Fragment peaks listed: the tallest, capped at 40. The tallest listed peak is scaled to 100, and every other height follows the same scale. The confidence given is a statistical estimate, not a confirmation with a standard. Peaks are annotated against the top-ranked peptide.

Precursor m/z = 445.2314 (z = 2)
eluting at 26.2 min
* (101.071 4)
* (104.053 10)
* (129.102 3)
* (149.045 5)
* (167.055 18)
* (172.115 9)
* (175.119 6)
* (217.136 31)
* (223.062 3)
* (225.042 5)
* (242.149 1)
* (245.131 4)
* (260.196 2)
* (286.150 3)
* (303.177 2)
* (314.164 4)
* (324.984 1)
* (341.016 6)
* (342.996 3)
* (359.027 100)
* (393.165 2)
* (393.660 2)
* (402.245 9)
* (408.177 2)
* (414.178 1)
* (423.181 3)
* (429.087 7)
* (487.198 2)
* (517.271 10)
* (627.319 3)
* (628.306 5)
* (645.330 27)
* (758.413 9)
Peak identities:
ion	m/z
imm. Q	101.071
imm. M	104.053
y(1)	175.119
a(2)	217.136
internal-LQ	242.149
b(2)	245.131
y(2)-NH3	286.150
y(2)	303.177
y(5)-H2O 2+	314.164
y(3)	402.245
y(4)	517.271
y(5)-H2O	627.319
y(5)-NH3	628.306
y(5)	645.330
y(6)	758.413
Top hit: MLQDVQR
Match confidence: secure, 99%
Runners-up: none found
Mods: none | Monoisotopic mass: 888.4487 Da | Share of listed intensity explained: 42% | Bonds covered: 6 of 6 | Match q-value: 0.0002 | Species: Marchantia polymorpha | Observed mass: 888.448 Da | Order not fixed by the main ion series: none

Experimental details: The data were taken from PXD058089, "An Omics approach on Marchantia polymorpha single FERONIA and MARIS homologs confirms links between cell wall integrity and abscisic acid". Sample source (organism): Marchantia polymorpha. Recorded for this sample: run type: fraction series; material: thallus with rhizoids; pooled conditions: Tak-1, Tak-2, Mpfer-1, Mpmri-1; extract: strong cation exchange fractionation; fraction: SCX fraction 7. Digested with trypsin. Instrument used: Q Exactive Plus. Fragmentation used: HCD.